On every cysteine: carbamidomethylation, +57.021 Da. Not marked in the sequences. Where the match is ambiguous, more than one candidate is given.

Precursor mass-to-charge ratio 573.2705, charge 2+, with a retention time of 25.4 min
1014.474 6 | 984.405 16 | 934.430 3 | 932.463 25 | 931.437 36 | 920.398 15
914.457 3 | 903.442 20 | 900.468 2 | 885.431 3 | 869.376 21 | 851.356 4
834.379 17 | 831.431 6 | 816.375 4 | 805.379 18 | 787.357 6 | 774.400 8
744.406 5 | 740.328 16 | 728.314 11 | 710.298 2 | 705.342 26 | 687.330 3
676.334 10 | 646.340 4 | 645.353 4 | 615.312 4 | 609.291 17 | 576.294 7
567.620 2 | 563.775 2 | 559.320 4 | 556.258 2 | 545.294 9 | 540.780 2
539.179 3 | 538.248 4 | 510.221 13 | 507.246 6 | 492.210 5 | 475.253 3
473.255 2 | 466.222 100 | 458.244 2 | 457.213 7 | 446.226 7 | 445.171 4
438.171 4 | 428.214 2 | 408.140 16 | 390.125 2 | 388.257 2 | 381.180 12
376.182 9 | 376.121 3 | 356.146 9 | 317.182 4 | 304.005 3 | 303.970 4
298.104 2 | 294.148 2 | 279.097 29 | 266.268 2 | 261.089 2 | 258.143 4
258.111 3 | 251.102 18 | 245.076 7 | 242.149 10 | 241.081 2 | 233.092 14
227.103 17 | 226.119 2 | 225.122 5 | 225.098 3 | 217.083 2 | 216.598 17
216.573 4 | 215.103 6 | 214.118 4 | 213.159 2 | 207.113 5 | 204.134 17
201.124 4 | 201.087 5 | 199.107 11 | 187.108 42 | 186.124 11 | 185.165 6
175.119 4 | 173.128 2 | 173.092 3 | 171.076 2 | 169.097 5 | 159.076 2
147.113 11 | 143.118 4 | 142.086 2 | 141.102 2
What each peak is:
  147.113 y1 +K
  204.134 y2 +G
  376.182 y4 +GD
  475.253 y5 +V
  576.294 y6 +T
  705.342 y7 +E
  834.379 y8 +E
  931.437 y9 +P
  466.222 y9(2+)
  215.103 b2 +DV
  186.124 y2-H2O
  687.330 y7-H2O
  816.375 y8-H2O
  457.213 y9-H2O(2+)
  507.246 y10-NH3(2+)
  294.148 b3-H2O
  187.108 a2
  258.143 internal-TVG
  356.146 internal-PEE
  556.258 internal-PEETV
What it could be: {"DVPEETVGDGK": "secure"}
Molecular formula: C47H76N12O21
Mass error: +1.4 ppm
Matched intensity: 37%
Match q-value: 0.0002
Apparently also in the isolation window: YDEMVESM[Oxidation]K, 2+, precursor 574.24. Ions: b2 279.097, y3 381.180, b3 408.140, y4 510.221, b4 539.179, y5 609.291, y6 740.328, y7 869.376, y8 984.405

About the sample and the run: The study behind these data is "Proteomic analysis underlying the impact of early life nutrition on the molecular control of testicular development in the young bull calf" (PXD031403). The specimen is from Bos taurus. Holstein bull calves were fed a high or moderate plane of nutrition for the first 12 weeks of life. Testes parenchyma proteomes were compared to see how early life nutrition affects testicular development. Sample conditions: material: testes parenchyma. Proteins were proteolysed with trypsin. Instrument and fragmentation method: Q Exactive, HCD.